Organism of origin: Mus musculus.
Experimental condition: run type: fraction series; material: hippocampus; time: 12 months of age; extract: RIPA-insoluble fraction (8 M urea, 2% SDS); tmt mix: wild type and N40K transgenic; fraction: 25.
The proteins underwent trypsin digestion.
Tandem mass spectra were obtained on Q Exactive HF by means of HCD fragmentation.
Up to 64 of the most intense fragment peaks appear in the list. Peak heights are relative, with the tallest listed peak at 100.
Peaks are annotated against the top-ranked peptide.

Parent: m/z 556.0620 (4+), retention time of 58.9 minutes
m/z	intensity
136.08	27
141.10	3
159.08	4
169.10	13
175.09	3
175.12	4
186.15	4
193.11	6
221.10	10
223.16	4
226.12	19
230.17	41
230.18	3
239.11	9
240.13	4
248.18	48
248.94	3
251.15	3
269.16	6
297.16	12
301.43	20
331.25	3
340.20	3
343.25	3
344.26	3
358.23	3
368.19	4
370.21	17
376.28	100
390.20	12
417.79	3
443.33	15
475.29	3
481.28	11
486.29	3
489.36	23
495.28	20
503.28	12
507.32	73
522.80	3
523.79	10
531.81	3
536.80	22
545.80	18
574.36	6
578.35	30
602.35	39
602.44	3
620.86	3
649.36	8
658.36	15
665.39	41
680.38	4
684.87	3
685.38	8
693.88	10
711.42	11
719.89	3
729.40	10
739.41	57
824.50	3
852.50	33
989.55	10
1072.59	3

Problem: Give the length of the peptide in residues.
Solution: The peptide is 17 residues long.

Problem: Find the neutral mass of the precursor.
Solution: Evaluating 4 × (m/z − 1.00728) gives 2220.219 Da.

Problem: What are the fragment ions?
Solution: 376.28 y1; 507.32 y2; 739.41 b4; 230.17 intact tag; 665.39 y4; 602.35 b3; 852.50 b5; 578.35 y3; 536.80 b7-H2O++; 495.28 b6++; 226.12 internal-PAG; 545.80 b7++; 370.21 b4++; 658.36 b10++; 169.10 internal-PA; 503.28 b2; 390.20 b1; 297.16 internal-PAGA; 711.42 a4; 693.88 b11++; 729.40 b12++; 989.55 b6; 221.10 internal-HT-H2O; 239.11 internal-HT; 685.38 y12++; 649.36 b10-H2O++; 574.36 a3; 368.19 internal-PAGAA; 159.08 internal-SA; 223.16 internal-HI-CO; 475.29 a2; 251.15 internal-HI; 1072.59 b7-H2O; 141.10 internal-PA-CO; 824.50 a5; 684.87 b11-H2O++

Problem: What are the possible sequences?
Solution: [TMT6plex]-C[Carbamidomethyl]IVHIHTPAGAAVSAMK[TMT6plex]
Match confidence: 90%

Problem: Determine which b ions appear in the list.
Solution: b1, b2, b3, b4, b5, b6, b7, b10, b11 and b12.

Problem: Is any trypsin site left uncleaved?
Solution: The peptide contains none.

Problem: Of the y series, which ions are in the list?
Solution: y1, y2, y3, y4 and y12.

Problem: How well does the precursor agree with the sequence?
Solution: theoretical_mz=556.0642; error=-4.0 ppm.